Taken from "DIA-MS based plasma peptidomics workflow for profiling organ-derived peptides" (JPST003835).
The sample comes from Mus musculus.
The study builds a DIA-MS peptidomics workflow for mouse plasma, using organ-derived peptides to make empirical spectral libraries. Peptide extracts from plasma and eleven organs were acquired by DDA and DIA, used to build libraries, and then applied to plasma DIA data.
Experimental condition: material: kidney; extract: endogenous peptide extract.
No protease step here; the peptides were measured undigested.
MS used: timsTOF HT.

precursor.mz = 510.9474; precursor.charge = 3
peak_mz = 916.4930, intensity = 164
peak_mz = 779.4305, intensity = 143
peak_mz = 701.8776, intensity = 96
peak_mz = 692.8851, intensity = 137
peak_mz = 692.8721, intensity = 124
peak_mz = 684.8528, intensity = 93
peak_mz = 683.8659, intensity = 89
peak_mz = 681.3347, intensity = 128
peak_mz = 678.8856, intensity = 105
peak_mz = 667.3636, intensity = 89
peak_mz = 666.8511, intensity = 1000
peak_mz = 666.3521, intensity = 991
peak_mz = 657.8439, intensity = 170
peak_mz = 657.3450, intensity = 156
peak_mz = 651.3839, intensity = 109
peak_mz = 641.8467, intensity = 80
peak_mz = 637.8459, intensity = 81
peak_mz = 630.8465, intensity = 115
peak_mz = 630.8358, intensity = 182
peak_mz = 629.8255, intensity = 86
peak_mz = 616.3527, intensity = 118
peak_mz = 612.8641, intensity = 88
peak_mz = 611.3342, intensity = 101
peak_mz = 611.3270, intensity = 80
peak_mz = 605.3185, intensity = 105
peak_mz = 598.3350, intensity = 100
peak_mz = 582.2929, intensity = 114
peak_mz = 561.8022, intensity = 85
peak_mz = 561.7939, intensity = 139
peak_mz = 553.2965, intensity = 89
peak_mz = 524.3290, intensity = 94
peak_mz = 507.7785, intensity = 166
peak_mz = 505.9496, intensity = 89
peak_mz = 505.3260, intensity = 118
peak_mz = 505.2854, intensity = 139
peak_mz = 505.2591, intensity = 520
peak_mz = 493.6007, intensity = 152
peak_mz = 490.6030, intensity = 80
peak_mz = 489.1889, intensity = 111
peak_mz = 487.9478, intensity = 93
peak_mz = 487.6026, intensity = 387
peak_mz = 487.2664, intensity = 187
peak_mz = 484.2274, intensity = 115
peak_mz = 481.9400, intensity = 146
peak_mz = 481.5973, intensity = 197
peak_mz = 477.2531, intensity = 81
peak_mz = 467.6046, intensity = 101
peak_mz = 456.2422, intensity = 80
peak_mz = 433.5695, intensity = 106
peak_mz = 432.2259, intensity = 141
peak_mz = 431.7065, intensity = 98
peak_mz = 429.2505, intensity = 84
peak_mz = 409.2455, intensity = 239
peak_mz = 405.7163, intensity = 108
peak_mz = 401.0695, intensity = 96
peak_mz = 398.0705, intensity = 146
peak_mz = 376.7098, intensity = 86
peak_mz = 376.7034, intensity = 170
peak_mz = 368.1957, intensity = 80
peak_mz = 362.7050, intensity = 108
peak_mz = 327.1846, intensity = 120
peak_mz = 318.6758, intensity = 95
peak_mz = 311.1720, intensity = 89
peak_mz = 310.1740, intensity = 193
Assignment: AKAKTDHGAEIVYK, probability 0.99
PTMs: none
Molecular formula: C68H111N19O21
Precursor mass error: +0.1 ppm
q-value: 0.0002
Protein match: Microtubule-associated protein tau (Mapt, P10637)
Location: 674-687
Taxon: Mus musculus
Neutral mass: 1529.820 Da
Matched peaks: 310.17 y2+; 368.20 b7-NH3++; 376.70 b7++; 409.25 y3+; 432.23 b9-NH3++; 487.27 y13+++; 505.26 b10++; 553.30 b11-NH3++; 561.80 b11++; 611.33 b12++; 630.84 y11++; 651.38 y5+; 657.35 y12-H2O++; 657.84 y12-NH3++; 666.35 y12++; 666.85 y12++ iso1; 683.87 b13-H2O++; 692.87 b13++; 779.43 y7+; 916.49 y8+